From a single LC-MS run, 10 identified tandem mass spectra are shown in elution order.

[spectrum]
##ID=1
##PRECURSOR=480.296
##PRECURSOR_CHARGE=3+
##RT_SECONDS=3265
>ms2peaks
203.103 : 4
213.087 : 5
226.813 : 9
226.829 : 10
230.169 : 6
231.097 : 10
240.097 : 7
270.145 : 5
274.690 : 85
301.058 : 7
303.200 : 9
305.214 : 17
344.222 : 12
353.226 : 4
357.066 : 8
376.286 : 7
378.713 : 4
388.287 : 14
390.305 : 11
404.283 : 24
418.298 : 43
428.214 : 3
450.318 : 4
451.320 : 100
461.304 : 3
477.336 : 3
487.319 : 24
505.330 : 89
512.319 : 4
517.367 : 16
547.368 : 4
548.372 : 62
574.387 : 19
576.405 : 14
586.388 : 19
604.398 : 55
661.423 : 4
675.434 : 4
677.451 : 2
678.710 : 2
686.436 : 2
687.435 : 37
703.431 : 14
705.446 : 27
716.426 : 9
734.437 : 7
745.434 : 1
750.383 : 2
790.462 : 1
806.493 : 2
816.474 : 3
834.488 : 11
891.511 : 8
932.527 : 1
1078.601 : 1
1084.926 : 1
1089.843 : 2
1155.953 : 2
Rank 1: [TMTpro]-ISVTEGPK[TMTpro], high, 99%
Matched intensity: 76% | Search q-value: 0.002
Marked peaks: int(TE-CO) = 203.10; int(TE-H2O) = 213.09; int(TE) = 231.10; y2++ = 274.69; y3++ = 303.20; whole tag = 305.21; a1 = 390.31; b1 = 418.30; y1 = 451.32; a2 = 477.34; b2-H2O = 487.32; b2 = 505.33; y2 = 548.37; a3 = 576.41; b3-H2O = 586.39; b3 = 604.40; a4 = 677.45; b4-H2O = 687.44; b4 = 705.45; y4-H2O = 716.43; y4 = 734.44; a5 = 806.49; b5-H2O = 816.47; b5 = 834.49; b6 = 891.51

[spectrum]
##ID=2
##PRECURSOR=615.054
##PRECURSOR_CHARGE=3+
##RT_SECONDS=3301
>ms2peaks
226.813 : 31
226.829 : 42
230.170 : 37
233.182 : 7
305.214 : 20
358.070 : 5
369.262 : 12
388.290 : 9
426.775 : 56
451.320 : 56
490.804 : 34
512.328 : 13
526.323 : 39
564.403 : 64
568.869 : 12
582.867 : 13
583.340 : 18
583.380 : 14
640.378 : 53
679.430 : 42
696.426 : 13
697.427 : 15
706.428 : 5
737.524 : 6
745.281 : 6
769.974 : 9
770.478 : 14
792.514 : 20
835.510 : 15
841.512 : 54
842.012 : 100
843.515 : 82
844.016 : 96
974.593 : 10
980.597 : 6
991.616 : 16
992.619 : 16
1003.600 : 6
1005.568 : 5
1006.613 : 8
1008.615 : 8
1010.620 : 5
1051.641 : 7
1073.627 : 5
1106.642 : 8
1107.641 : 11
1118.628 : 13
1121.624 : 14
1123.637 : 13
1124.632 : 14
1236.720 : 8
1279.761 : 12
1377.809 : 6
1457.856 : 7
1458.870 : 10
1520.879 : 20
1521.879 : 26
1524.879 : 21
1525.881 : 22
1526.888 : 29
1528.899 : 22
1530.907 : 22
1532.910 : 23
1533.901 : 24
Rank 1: [TMTpro]-K[TMTpro]DQAIDLK[TMTpro], high, 99%
Matched intensity: 36% | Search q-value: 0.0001
Marked peaks: whole tag = 305.21; b1++ = 369.26; b2++ = 426.78; y1 = 451.32; b3++ = 490.80; b4++ = 526.32; y2 = 564.40; b5++ = 582.87; b6++ = 640.38; y3 = 679.43; b1 = 737.52; y4 = 792.51; b2-NH3 = 835.51; y6-NH3 = 974.59; b3 = 980.60; y6 = 991.62; y6 isotope = 992.62; b4 = 1051.64; y7 = 1106.64; y7 isotope = 1107.64; b6 = 1279.76

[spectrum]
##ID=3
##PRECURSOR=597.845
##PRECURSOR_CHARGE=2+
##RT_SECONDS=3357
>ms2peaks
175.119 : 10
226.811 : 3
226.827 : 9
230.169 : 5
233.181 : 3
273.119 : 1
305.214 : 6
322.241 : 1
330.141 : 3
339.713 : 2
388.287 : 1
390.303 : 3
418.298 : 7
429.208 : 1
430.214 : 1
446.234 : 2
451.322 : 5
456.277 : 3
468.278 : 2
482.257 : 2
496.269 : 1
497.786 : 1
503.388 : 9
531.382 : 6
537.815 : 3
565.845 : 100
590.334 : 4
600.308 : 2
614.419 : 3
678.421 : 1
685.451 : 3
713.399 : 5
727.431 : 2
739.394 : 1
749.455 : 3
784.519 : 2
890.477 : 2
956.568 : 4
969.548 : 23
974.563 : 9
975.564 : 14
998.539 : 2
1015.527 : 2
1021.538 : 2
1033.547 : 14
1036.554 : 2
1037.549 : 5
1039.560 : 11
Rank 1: [TMTpro]-LIM[Oxidation]AVGDR, fairly high, 90%
Matched intensity: 54% | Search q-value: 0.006
Marked peaks: y1 = 175.12; y2-NH3 = 273.12; whole tag = 305.21; y3-NH3 = 330.14; a1 = 390.30; b1 = 418.30; y4-NH3 = 429.21; y4 = 446.23; a2 = 503.39; b2 = 531.38; p-CH4SO++ = 565.85; y6-CH4SO = 600.31; b3-CH4SO = 614.42; b3 = 678.42; b4-CH4SO = 685.45; b4 = 749.46; b5-CH4SO = 784.52; b7-CH4SO = 956.57

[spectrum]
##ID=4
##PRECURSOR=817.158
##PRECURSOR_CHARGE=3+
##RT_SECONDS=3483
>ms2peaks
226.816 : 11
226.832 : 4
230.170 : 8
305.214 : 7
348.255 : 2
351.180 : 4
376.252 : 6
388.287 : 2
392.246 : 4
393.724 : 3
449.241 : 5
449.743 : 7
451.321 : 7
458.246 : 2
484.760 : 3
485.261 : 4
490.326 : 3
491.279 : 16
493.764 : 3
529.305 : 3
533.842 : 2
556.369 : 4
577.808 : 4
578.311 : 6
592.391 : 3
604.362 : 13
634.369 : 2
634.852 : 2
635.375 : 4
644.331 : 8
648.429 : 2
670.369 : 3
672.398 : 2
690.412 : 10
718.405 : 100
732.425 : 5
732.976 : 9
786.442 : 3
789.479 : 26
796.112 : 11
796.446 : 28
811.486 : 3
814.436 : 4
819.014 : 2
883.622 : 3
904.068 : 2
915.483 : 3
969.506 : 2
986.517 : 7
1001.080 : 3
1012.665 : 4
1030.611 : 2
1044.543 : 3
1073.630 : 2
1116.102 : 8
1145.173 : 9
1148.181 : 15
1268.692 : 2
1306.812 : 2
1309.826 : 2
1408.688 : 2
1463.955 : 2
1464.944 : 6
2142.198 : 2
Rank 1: [TMTpro]-SHDGLTAPAIAVEK[TMTpro]K[TMTpro], high, 99%
Matched intensity: 20% | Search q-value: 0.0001
Marked peaks: whole tag = 305.21; b4++ = 351.18; b1 = 392.25; b6-H2O++ = 449.24; y1 = 451.32; b6++ = 458.25; b7-H2O++ = 484.76; b7-H2O++ isotope = 485.26; b7++ = 493.76; b2 = 529.31; y4++ = 556.37; b9++ = 577.81; b3 = 644.33; y6++ = 648.43; a5 = 786.44; p-NH3+++ = 811.49; b5 = 814.44; y2 = 883.62; b6 = 915.48; b7 = 986.52; y3 = 1012.67; y8 = 1463.96

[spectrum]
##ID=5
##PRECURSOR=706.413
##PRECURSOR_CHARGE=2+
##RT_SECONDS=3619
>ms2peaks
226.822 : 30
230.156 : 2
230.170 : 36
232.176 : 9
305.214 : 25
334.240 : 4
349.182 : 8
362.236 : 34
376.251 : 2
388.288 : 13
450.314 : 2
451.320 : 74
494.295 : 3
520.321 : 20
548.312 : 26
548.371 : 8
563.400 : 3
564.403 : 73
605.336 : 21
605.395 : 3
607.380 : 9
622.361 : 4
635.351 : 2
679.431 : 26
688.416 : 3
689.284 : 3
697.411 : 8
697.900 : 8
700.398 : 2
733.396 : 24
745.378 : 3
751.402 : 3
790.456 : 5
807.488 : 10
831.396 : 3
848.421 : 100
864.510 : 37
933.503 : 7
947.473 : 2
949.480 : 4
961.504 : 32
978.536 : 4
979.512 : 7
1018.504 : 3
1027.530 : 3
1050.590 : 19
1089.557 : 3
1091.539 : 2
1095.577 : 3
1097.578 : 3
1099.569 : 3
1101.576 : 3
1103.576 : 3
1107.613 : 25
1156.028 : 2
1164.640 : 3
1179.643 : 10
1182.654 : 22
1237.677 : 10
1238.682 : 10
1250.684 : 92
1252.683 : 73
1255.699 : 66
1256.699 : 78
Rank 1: [TMTpro]-GWGQDLK[TMTpro], high, 99%
Matched intensity: 48% | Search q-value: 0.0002
Marked peaks: whole tag = 305.21; a1 = 334.24; b1 = 362.24; y1 = 451.32; a2 = 520.32; b2 = 548.31; y2 = 564.40; b3 = 605.34; y3 = 679.43; p-H2O++ = 697.41; p-NH3++ = 697.90; b4 = 733.40; y4-NH3 = 790.46; y4 = 807.49; b5-NH3 = 831.40; b5 = 848.42; y5 = 864.51; b6 = 961.50; y6 = 1050.59

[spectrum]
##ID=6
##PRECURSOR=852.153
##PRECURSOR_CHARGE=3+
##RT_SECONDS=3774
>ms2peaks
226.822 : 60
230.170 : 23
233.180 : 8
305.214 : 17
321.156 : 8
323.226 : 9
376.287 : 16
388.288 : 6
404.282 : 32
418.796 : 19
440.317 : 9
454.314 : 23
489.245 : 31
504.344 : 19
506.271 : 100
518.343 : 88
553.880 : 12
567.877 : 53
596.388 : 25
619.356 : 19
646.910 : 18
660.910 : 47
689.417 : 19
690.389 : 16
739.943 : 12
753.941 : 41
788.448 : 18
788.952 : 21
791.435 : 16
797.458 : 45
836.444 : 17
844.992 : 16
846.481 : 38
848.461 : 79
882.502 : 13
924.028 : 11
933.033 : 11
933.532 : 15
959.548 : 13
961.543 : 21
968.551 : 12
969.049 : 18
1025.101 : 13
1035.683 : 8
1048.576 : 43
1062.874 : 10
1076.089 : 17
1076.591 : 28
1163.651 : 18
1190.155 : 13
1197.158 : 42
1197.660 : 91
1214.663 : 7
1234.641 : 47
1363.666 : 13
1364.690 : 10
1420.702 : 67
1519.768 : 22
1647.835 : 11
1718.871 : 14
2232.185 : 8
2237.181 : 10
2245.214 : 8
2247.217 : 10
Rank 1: [TMTpro]-VK[TMTpro]AQVGEGESIGTAIPAYR, high, 99%
Matched intensity: 74% | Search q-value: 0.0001
Marked peaks: whole tag = 305.21; y2-NH3 = 321.16; a1 = 376.29; b1 = 404.28; b2++ = 418.80; b3++ = 454.31; y4-NH3 = 489.25; int(K[TMTpro]A) = 504.34; y4 = 506.27; b4++ = 518.34; b5++ = 567.88; b6++ = 596.39; y5 = 619.36; b7++ = 660.91; b8++ = 689.42; y6 = 690.39; b9++ = 753.94; b10-H2O++ = 788.45; b10-H2O++ isotope = 788.95; y7 = 791.44; b10++ = 797.46; b11-H2O++ = 844.99; p-NH3+++ = 846.48; y8 = 848.46; b12++ = 882.50; b13-H2O++ = 924.03; b13++ = 933.03; b13++ isotope = 933.53; b14-H2O++ = 959.55; y9 = 961.54; b14++ = 968.55; b14++ isotope = 969.05; b15++ = 1025.10; b4 = 1035.68; y10 = 1048.58; y18++ = 1076.09; y18++ isotope = 1076.59; y12 = 1234.64; y14 = 1420.70; y15 = 1519.77; y16 = 1647.84; y17 = 1718.87

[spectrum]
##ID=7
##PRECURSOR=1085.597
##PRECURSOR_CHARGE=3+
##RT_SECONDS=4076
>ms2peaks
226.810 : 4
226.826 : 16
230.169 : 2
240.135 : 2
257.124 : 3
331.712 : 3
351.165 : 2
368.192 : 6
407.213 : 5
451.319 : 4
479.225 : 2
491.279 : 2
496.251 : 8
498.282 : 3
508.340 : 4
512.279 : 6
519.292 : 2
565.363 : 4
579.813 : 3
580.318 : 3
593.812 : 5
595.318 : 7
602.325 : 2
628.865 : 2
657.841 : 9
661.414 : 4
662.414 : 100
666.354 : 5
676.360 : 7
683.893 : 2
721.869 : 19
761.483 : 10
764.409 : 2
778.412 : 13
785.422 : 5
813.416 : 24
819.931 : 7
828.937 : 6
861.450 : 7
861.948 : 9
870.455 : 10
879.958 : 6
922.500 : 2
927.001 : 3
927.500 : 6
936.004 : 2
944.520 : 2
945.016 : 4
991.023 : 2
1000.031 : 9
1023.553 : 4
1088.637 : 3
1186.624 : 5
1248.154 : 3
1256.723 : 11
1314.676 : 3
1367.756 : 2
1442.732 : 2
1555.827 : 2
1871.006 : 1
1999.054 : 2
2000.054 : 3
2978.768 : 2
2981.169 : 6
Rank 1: [TMTpro]-GEGQHPLYQQLTTLQPAAQQVPGGK[TMTpro], high, 99%
Matched intensity: 79% | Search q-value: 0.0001
Marked peaks: int(PAA) = 240.14; int(QQ) = 257.12; y4++ = 331.71; int(QPAA) = 368.19; b5++ = 407.21; y1 = 451.32; b2 = 491.28; int(PAAQQ) = 496.25; y2 = 508.34; b7++ = 512.28; y3 = 565.36; b8++ = 593.81; int(PAAQQV) = 595.32; y10++ = 628.87; b9++ = 657.84; y4 = 662.41; b4 = 676.36; b10++ = 721.87; y5 = 761.48; b11++ = 778.41; a5 = 785.42; b5 = 813.42; b12-H2O++ = 819.93; b12++ = 828.94; b13-H2O++ = 870.46; b14-H2O++ = 927.00; b14-H2O++ isotope = 927.50; b14++ = 936.00; b15-H2O++ = 991.02; b15++ = 1000.03; b7 = 1023.55; y8 = 1088.64; b8 = 1186.62; y10 = 1256.72; b9 = 1314.68; y11-NH3 = 1367.76; b10 = 1442.73; b11 = 1555.83; b14 = 1871.01; b15 = 1999.05; b15 isotope = 2000.05

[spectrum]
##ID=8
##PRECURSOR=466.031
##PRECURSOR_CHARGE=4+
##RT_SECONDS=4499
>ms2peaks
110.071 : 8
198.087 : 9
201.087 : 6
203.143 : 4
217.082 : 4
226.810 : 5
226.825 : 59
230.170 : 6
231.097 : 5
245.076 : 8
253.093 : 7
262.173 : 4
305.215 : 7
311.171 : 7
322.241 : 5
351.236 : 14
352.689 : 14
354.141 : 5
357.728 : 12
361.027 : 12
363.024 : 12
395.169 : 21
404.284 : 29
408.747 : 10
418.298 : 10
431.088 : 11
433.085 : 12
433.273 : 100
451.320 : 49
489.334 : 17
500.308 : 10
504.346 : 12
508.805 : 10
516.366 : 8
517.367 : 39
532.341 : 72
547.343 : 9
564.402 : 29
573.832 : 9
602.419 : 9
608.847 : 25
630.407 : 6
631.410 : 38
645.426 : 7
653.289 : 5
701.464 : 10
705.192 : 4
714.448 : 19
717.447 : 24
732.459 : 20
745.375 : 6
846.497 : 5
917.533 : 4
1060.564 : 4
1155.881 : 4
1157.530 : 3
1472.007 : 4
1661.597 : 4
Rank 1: [TMTpro]-QVLAEVTDHLK[TMTpro], high, 99%
Matched intensity: 43% | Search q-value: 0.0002
Marked peaks: immonium H = 110.07; int(AE) = 201.09; int(TD) = 217.08; int(DH) = 253.09; whole tag = 305.22; y3++ = 351.24; int(TDH) = 354.14; y4++ = 408.75; b1 = 433.27; y1 = 451.32; a2 = 504.35; y6++ = 508.81; b2 = 532.34; y2 = 564.40; y8++ = 608.85; b3 = 645.43; y3 = 701.46; y5 = 917.53

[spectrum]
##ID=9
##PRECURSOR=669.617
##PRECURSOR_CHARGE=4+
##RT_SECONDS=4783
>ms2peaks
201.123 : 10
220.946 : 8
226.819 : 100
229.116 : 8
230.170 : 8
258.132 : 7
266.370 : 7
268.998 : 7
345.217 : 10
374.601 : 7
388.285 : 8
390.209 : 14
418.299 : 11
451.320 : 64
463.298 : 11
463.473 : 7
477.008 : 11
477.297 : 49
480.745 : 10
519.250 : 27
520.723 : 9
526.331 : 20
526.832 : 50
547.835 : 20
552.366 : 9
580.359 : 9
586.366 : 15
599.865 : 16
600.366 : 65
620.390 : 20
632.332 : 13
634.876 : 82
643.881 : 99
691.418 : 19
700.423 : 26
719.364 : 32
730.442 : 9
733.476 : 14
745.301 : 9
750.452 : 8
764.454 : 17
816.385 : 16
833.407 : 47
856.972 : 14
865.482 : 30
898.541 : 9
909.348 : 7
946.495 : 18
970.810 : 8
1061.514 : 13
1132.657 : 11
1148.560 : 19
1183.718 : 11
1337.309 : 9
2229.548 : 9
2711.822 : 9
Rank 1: [TMTpro]-K[TMTpro]SEVFSLQSDLNSLENTR, high, 99%
Matched intensity: 57% | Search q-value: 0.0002
Marked peaks: int(SL) = 201.12; int(EV) = 229.12; y3 = 390.21; b3++ = 477.30; y4 = 519.25; b4++ = 526.83; b5++ = 600.37; y5 = 632.33; b6-H2O++ = 634.88; b6++ = 643.88; b7-H2O++ = 691.42; b7++ = 700.42; y6 = 719.36; b8++ = 764.45; y7-NH3 = 816.39; y7 = 833.41; b10-NH3++ = 856.97; b10++ = 865.48; y8 = 946.50; y9 = 1061.51; y10 = 1148.56

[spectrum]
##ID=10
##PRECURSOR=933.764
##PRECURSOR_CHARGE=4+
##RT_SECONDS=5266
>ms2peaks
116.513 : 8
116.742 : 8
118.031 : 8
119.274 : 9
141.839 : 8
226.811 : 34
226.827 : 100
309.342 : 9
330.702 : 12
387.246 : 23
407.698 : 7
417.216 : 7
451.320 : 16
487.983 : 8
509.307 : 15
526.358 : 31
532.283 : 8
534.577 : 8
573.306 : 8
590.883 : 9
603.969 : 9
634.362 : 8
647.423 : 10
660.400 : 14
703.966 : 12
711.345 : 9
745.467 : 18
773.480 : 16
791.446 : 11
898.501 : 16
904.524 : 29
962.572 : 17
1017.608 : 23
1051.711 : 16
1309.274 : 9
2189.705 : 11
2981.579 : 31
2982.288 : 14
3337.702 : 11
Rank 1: [TMTpro]-QQVLMILESEGM[Oxidation]EPYEQILEPAK[TMTpro]K[TMTpro], fairly high, 90%
Matched intensity: 31% | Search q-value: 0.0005
Marked peaks: y1 = 451.32; y4++ = 526.36; y5++ = 590.88; y6++ = 647.42; b3 = 660.40; y7++ = 703.97; b4 = 773.48; b5 = 904.52; y11++ = 962.57; b6 = 1017.61; y4 = 1051.71

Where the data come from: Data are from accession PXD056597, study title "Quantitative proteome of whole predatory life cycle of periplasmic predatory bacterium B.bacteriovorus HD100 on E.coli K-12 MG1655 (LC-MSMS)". The specimen is from Bdellovibrio bacteriovorus HD100. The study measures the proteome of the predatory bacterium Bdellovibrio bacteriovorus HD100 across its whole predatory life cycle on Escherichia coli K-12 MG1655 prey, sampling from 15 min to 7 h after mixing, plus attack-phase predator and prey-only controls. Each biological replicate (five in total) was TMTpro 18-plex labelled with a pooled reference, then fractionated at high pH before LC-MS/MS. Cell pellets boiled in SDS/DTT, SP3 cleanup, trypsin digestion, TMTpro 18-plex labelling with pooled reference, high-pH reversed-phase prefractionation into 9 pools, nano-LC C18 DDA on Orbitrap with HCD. Experimental condition: strain: HD100 and K-12 MG1655; material: cell pellet; genotype: wild type; medium: Ca/HEPES buffer. Proteins were digested with trypsin. Analysis was carried out on Orbitrap Fusion Lumos.